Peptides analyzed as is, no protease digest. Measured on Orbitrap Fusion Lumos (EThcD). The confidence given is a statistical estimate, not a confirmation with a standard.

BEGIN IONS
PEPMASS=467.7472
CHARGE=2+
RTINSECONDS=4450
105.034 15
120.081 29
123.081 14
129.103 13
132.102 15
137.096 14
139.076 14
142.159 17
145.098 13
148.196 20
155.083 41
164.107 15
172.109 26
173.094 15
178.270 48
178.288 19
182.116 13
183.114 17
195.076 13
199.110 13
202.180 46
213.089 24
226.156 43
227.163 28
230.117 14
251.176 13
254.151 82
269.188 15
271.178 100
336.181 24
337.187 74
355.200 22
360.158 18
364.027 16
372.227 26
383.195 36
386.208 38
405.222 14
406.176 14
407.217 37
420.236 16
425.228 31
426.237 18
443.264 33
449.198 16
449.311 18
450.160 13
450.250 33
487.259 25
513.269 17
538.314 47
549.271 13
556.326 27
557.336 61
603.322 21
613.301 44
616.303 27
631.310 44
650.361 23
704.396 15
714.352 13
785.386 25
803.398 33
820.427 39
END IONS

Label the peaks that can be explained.
m/z 120.081: F immonium
m/z 132.102: y1
m/z 213.089: b2-18
m/z 254.151: internal PGV
m/z 355.200: internal PGVT
m/z 360.158: b3-18
m/z 426.237: internal PGVTA
m/z 549.271: c5
m/z 557.336: y6
m/z 603.322: a6
m/z 613.301: b6-18
m/z 631.310: b6
m/z 704.396: y7
m/z 714.352: b7-18
m/z 785.386: b8-18
m/z 803.398: b8
m/z 820.427: c8

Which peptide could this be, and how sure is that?
ETFPGVTAL (very strong)